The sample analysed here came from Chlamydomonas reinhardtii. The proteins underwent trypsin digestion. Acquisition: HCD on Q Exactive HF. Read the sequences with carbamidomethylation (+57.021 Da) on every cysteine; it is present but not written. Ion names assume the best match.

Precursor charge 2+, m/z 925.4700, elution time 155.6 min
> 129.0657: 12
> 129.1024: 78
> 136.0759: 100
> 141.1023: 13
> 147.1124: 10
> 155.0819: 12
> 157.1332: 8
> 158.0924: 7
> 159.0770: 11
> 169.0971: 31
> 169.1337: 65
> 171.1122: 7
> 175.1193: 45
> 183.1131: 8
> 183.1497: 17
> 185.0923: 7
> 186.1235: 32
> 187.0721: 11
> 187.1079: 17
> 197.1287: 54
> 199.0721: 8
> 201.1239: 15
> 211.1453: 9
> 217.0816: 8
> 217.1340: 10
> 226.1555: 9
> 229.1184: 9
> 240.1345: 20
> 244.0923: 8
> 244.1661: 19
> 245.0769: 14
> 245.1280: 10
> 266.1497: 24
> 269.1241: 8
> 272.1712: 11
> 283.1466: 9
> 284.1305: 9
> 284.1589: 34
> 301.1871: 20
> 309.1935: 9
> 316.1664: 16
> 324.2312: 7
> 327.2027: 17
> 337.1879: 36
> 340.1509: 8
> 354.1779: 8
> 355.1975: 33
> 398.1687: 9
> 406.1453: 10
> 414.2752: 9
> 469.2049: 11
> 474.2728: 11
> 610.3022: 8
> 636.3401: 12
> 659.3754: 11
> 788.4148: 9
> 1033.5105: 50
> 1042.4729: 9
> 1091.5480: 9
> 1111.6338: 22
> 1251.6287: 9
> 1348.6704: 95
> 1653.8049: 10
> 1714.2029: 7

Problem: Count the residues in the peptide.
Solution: Length: 17 residues.

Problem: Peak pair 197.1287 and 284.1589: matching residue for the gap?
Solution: A gap of 87.0302 fits serine (S), residue mass 87.0320.

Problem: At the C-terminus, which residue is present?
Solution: Arginine (R)

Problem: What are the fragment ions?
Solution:
ion	m/z
y1	175.12
y5	636.34
y9	1033.51
y11	1251.63
y12	1348.67
y15	1653.80
b2	197.13
b3	284.16
b4	355.20
y1-NH3	158.09
b3-H2O	266.15
b4-H2O	337.19
a2	169.13
a4	327.20
int PA-CO	141.10
int PG	155.08
int SA	159.08
int PA	169.10
int VS	187.11
int FP-CO	217.13
int NE	244.09
int FP	245.13
int PGN	269.12
int AFP	316.17
int PGNE	398.17
int PGNEA	469.20
imm. Y	136.08

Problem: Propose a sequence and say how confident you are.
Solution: PVSAFPAFPGNEANYLR
Certainty: 0.99

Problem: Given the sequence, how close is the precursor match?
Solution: m/z (calc) = 925.4652; error = +5.2 ppm.

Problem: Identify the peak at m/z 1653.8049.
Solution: m/z 1653.8049: y15, the last 15 residues (SAFPAFPGNEANYLR), charge 1+.

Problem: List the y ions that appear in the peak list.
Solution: y1, y5, y9, y11, y12 and y15.